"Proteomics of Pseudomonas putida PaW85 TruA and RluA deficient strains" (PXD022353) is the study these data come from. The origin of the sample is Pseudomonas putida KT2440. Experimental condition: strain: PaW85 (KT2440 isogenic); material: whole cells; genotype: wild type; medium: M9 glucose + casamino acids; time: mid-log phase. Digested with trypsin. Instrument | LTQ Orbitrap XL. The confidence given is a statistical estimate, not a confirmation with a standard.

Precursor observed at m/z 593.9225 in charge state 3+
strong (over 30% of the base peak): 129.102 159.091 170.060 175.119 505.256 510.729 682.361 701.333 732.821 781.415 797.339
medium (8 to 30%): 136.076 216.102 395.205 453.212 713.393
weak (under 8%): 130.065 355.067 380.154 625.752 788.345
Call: WETLDDDREN[+0.9840]GC[+57.0215]IR [0.95]
Modified residues: deamidation on N10 and carbamidomethylation on C12; Formula: C72H110N22O29S; Calculated monoisotopic mass: 1778.7530 Da; Mass error: -4.1 ppm; Intensity explained: 49%; Backbone bonds with an ion: 7 of 13; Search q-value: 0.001; Species: Pseudomonas putida
Fragment assignments: 159.091 (Imm-W), 175.119 (y1), 453.212 (y7²⁺), 505.256 (y4), 510.729 (y8²⁺), 625.752 (y10²⁺), 732.821 (y12²⁺), 788.345 (y13-H2O²⁺), 797.339 (y13²⁺)